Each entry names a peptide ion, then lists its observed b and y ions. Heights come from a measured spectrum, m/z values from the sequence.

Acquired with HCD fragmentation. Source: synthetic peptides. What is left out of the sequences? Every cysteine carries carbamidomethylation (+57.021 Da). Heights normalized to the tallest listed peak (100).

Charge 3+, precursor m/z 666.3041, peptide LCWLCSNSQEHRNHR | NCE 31
* 175.12   8 = y1
* 274.12   27 = b2
* 312.18   1 = y2
* 360.19   3 = y5^2
* 460.20   8 = b3
* 532.26   1 = y8^2
* 573.29   1 = b4
* 589.28   3 = y9^2
* 632.80   18 = y10^2
* 712.81   55 = y11^2
* 719.38   3 = y5
* 769.36   56 = y12^2
* 786.35   1 = b12^2
* 862.40   100 = y13^2
* 942.41   17 = y14^2

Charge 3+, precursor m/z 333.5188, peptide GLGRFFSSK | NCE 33
* 147.11   86 = y1
* 171.11   22 = b2
* 234.14   50 = y2
* 321.18   37 = y3
* 384.24   6 = b4
* 414.72   100 = y7^2
* 468.25   11 = y4
* 471.26   2 = y8^2
* 615.31   11 = y5

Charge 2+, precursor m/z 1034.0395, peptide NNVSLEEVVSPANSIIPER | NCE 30
* 175.12   16 = y1
* 229.09   61 = b2
* 328.16   44 = b3
* 401.21   90 = y3
* 415.19   13 = b4
* 514.30   15 = y4
* 528.28   6 = b5
* 657.32   8 = b6
* 714.41   6 = y6
* 786.36   14 = b7
* 828.46   6 = y7
* 885.43   14 = b8
* 996.55   74 = y9
* 1083.58   100 = y10
* 1182.65   63 = y11
* 1281.72   34 = y12
* 1410.76   27 = y13
* 1539.80   24 = y14
* 1652.89   10 = y15
* 1739.92   17 = y16

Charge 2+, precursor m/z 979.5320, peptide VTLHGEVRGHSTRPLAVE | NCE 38
* 148.06   21 = y1
* 201.12   52 = b2
* 451.27   44 = b4
* 508.29   25 = b5
* 528.30   28 = y5
* 637.33   66 = b6
* 661.37   71 = y12^2
* 684.40   15 = y6
* 715.88   50 = b13^2
* 736.40   22 = b7
* 754.40   26 = y14^2
* 785.45   14 = y7
* 820.95   26 = b15^2
* 822.93   31 = y15^2
* 856.47   44 = b16^2
* 872.48   40 = y8
* 879.47   21 = y16^2
* 892.50   67 = b8
* 906.01   21 = b17^2
* 949.52   20 = b9
* 1009.54   40 = y9
* 1066.56   100 = y10
* 1086.58   18 = b10
* 1173.61   16 = b11
* 1274.66   16 = b12
* 1321.73   13 = y12

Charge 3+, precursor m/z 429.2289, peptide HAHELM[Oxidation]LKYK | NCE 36
* 147.11   59 = y1
* 173.58   22 = b3^2
* 209.10   100 = b2
* 238.11   43 = b4^2
* 294.65   40 = b5^2
* 310.18   59 = y2
* 346.16   43 = b3
* 368.17   24 = b6^2
* 438.27   23 = y3
* 475.20   74 = b4
* 551.36   24 = y4
* 570.29   8 = b9^2
* 588.29   17 = b5
* 698.39   11 = y5
* 735.32   8 = b6
* 848.41   4 = b7

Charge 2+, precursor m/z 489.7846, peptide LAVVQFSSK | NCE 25
* 147.11   1 = y1
* 185.13   65 = b2
* 234.14   3 = y2
* 284.20   21 = b3
* 298.66   1 = y5^2
* 321.18   5 = y3
* 348.19   2 = y6^2
* 383.27   4 = b4
* 397.72   19 = y7^2
* 433.24   2 = y8^2
* 468.25   12 = y4
* 511.32   1 = b5
* 596.30   37 = y5
* 658.39   1 = b6
* 695.37   69 = y6
* 745.42   1 = b7
* 794.44   100 = y7
* 865.48   35 = y8

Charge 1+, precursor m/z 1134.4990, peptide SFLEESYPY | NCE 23
* 182.08   1 = y1
* 235.11   4 = b2
* 279.13   44 = y2
* 348.19   8 = b3
* 442.20   36 = y3
* 477.23   20 = b4
* 529.23   7 = y4
* 606.28   38 = b5
* 658.27   9 = y5
* 693.31   49 = b6
* 787.31   4 = y6
* 856.37   100 = b7
* 900.40   2 = y7
* 953.43   5 = b8

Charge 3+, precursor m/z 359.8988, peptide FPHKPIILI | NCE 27
* 132.10   100 = y1
* 245.13   22 = b2
* 245.19   11 = y2
* 360.71   18 = b6^2
* 382.19   16 = b3
* 417.26   55 = b7^2
* 473.80   8 = b8^2
* 510.28   8 = b4
* 720.42   27 = b6
* 833.50   44 = b7

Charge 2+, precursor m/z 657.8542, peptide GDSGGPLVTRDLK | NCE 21
* 147.11   9 = y1
* 260.20   54 = y2
* 374.13   3 = b5
* 499.80   3 = y9^2
* 528.31   3 = y10^2
* 571.83   100 = y11^2
* 584.80   3 = b12^2
* 632.37   7 = y5
* 683.34   3 = b8
* 941.58   5 = y8
* 1055.51   46 = b11
* 1168.60   8 = b12

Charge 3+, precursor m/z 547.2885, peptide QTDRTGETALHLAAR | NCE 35
* 175.12   76 = y1
* 246.16   6 = y2
* 284.17   76 = y5^2
* 317.19   44 = y3
* 340.71   14 = y6^2
* 345.14   3 = b3
* 376.23   7 = y7^2
* 426.76   6 = y8^2
* 430.28   100 = y4
* 445.20   9 = b8^2
* 567.34   92 = y5
* 605.79   6 = b11^2
* 648.36   8 = y12^2
* 680.42   28 = y6
* 705.88   7 = y13^2
* 751.46   14 = y7
* 756.40   17 = y14^2
* 788.35   15 = b7
* 852.51   4 = y8
* 889.40   11 = b8
* 960.44   26 = b9
* 1073.52   32 = b10

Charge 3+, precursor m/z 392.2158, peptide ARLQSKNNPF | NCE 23
* 166.09   4 = y1
* 228.15   2 = b2
* 235.15   1 = b4^2
* 263.14   21 = y2
* 278.66   1 = b5^2
* 341.23   1 = b3
* 342.71   1 = b6^2
* 399.73   4 = b7^2
* 456.75   100 = b8^2
* 469.29   5 = b4
* 474.25   1 = y8^2
* 505.28   8 = b9^2
* 552.30   1 = y9^2
* 556.32   4 = b5
* 619.32   1 = y5
* 684.42   1 = b6
* 706.35   2 = y6
* 798.46   1 = b7

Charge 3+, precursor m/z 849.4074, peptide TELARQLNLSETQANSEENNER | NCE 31
* 175.12   17 = y1
* 231.10   44 = b2
* 304.16   9 = y2
* 344.18   8 = b3
* 350.19   2 = b6^2
* 406.73   3 = b7^2
* 418.20   11 = y3
* 463.76   22 = b8^2
* 520.30   18 = b9^2
* 532.25   26 = y4
* 563.81   10 = b10^2
* 571.32   11 = b5
* 628.34   7 = b11^2
* 646.28   1 = y11^2
* 661.29   36 = y5
* 678.86   14 = b12^2
* 699.38   11 = b6
* 742.89   3 = b13^2
* 778.41   13 = b14^2
* 790.33   35 = y6
* 812.46   36 = b7
* 877.36   62 = y7
* 926.51   52 = b8
* 991.41   94 = y8
* 1039.59   48 = b9
* 1062.44   100 = y9
* 1102.02   3 = y19^2
* 1126.62   26 = b10
* 1158.56   6 = y20^2
* 1190.50   25 = y10
* 1255.66   38 = b11
* 1291.55   25 = y11
* 1356.71   12 = b12
* 1420.59   9 = y12
* 1484.77   8 = b13
* 1507.63   10 = y13
* 1555.81   4 = b14